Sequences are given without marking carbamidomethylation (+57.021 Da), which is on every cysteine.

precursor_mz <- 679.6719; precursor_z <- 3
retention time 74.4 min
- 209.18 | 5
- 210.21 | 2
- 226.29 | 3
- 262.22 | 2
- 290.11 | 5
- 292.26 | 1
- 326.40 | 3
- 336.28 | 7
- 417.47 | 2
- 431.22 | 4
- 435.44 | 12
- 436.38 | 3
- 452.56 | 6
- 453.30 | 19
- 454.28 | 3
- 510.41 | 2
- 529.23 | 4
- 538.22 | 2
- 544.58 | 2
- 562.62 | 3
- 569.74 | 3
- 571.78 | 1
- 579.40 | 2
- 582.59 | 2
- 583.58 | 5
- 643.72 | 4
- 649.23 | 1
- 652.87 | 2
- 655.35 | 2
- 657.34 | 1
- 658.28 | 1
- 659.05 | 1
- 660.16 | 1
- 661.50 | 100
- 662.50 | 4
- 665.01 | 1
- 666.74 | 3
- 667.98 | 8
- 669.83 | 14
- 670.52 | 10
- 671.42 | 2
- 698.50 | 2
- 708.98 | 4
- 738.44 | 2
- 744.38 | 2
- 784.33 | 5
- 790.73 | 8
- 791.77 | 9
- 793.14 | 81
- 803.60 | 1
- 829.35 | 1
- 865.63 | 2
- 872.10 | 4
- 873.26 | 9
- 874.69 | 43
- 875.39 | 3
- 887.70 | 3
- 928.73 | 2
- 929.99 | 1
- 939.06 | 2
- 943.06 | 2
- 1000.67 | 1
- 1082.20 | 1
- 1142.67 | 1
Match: CEYPAACNALETLLIHR(+6.02) (confidence 99%)
Mods: a heavy SILAC label on R17; Theoretical neutral mass: 2035.9915 Da; Precursor error: +1.2 ppm; Bond coverage: 7 of 16; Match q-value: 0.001; Source protein: Delta-1-pyrroline-5-carboxylate synthase (Aldh18a1, Q9Z110); Organism: Mus musculus; Measured neutral mass: 2035.994 Da; Stretches of unproven order: C1-E2, A6-L10, E11-L13, I15-R17
Fragment ions: 431.22 y3 | 544.58 y4 | 887.70 y7 | 708.98 y12^2 | 744.38 y13^2 | 793.14 y14^2 | 529.23 y14^3 | 874.69 y15^2 | 290.11 b2 | 453.30 b3 | 865.63 y15-18^2 | 435.44 y7-18^2 or b3-18 | 454.28 b3 M+1

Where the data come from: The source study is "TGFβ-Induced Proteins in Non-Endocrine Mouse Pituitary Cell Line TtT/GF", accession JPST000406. Sample origin: Mus musculus. The sample: strain: TtT/GF; material: cultured cells; silac mix: vehicle (light) and TGFβ (heavy); fraction: fraction 9. Peptides were produced with trypsin as the protease. Measurements were performed with LTQ Orbitrap as the instrument. MS2 resolution: low (0.5 m/z tolerance).